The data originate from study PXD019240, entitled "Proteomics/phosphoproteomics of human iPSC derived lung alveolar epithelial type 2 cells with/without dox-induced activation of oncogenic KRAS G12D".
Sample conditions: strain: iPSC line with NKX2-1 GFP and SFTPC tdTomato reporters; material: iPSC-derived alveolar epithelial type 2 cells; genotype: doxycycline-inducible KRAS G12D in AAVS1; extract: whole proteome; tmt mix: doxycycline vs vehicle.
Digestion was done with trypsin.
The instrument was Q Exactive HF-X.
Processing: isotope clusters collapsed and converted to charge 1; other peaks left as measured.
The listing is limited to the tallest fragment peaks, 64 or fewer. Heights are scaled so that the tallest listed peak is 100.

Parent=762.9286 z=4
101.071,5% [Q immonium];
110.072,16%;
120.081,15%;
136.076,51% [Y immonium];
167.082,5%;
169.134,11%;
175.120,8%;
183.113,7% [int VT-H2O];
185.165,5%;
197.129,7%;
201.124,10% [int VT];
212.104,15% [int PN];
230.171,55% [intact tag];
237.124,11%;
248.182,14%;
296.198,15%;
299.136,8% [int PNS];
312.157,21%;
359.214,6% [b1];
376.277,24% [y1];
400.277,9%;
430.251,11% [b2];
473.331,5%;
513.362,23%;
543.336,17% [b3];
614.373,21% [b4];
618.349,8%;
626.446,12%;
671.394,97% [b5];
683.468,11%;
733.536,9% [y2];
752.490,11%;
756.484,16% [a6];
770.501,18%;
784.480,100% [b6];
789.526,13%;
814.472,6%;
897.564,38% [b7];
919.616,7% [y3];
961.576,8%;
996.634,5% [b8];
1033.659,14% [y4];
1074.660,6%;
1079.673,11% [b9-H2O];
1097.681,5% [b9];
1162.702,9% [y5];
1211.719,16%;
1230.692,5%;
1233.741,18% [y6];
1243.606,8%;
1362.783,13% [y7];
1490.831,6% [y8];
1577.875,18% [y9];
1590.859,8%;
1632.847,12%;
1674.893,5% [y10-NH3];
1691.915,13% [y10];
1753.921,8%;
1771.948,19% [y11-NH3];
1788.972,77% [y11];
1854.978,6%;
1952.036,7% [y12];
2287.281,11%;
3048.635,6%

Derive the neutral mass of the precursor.
3047.685 Da, i.e. (m/z − 1.00728) × 4.

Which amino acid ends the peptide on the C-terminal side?
K, that is, lysine.

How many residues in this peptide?
Length: 21 residues.

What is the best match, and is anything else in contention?
[TMT6plex]-EALAGLLVTYPNSQEAENWK[TMT6plex]K[TMT6plex] (99%)

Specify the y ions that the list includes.
y1, y2, y3, y4, y5, y6, y7, y8, y9, y10, y11 and y12.

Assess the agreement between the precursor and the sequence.
Expected m/z 762.9298; deviation -1.5 ppm.

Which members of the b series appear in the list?
b1, b2, b3, b4, b5, b6, b7, b8 and b9.